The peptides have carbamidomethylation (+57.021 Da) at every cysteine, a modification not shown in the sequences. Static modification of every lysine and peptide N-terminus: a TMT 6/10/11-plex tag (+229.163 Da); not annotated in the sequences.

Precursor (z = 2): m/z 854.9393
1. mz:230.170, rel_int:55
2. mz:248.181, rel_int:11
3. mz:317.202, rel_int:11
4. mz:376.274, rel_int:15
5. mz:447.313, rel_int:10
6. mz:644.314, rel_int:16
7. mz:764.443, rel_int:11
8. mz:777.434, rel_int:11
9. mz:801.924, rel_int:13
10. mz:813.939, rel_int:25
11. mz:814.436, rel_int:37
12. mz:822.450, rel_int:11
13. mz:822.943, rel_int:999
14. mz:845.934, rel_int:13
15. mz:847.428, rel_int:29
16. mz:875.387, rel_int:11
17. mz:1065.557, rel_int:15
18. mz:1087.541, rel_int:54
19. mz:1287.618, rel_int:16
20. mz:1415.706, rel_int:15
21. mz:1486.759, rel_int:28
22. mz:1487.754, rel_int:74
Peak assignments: cleaved tag (230.170), b1 (317.202), y1 (376.274), y2 (447.313), precursor-CH4SO²⁺ (822.943), precursor-H2O²⁺ (845.934)
Assignment: SFQCELVM[Oxidation]AK, carrying a sodium ion in place of a proton (+21.982 Da) at an undetermined site
Certainty: 0.40
Observed mass: 1707.864 Da

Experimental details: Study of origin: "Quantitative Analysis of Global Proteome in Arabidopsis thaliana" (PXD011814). The biological source of the sample is Arabidopsis thaliana. Recorded for this sample: material: seedling. The digesting enzyme was trypsin. Run on Q Exactive, fragmented with HCD.